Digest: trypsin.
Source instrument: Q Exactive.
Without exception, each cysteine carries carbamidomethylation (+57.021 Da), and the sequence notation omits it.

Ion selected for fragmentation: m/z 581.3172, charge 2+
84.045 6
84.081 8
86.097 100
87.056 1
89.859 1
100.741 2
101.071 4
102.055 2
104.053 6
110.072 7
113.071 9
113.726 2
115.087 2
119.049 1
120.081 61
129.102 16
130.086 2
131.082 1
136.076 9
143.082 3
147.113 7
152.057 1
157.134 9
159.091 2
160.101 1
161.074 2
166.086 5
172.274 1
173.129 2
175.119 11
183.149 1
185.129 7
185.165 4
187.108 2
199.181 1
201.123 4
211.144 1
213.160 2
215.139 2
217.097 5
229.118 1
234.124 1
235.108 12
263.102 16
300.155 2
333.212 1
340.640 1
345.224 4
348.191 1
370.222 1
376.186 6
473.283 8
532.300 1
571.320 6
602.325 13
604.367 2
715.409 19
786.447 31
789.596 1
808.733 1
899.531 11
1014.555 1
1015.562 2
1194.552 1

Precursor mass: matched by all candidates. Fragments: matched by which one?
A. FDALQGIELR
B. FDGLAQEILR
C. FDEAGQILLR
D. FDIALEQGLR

It is D, FDIALEQGLR. Series b and y, matched ions: 5 for A, 4 for B, 4 for C and 10 for D.

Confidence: very strong
Fragment annotation: {"86.10": "L/I immonium", "120.08": "F immonium", "786.45": "y7", "715.41": "y6", "263.10": "b2", "602.33": "y5", "235.11": "a2", "899.53": "y8", "175.12": "y1", "157.13": "internal-IA-CO", "473.28": "y4", "185.13": "internal-IA", "376.19": "b3", "84.05": "E-H2O immonium", "201.12": "internal-DI-CO", "101.07": "Q immonium", "345.22": "y3", "300.16": "internal-DIA", "102.06": "E immonium", "1015.56": "y9 13C", "229.12": "internal-DI", "1014.56": "y9", "348.19": "a3"}